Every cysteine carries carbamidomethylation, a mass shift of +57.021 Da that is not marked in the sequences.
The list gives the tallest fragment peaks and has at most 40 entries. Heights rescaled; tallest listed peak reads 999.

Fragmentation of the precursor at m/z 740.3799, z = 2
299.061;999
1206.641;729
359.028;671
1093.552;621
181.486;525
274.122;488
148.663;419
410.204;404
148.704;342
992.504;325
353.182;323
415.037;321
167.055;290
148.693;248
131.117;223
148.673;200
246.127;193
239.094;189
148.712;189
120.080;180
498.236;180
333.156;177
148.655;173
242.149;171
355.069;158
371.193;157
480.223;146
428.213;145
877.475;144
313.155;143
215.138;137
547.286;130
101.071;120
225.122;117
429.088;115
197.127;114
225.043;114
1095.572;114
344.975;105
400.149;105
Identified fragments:
m/z 877.475: y7
m/z 992.504: y8 +D
m/z 1093.552: y9 +T
m/z 1206.641: y10 +L
m/z 274.122: b2 +LC
m/z 246.127: a2
m/z 120.080: imm. F
Potential peptides: {"LCLTDEEVVFVR": 0.90}
Precursor mass error: +0.9 ppm
Intensity explained: 25%
Cleavages seen: 4 of 11
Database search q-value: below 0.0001
Protein: Insulin receptor substrate 4 (IRS4, O14654)
Species: Homo sapiens
Measured neutral mass: 1478.745 Da
Order taken from the database: L1-C2, E6-R12

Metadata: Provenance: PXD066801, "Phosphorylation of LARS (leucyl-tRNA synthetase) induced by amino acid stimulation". Organism of origin: Homo sapiens. Recorded for this sample: strain: HEK293T; material: cells; genotype: overexpression of FLAG-tagged LARS; extract: anti-FLAG affinity purification, in-gel digest of LARS band. The proteins had been digested by trypsin. The instrument in this experiment was Orbitrap Eclipse.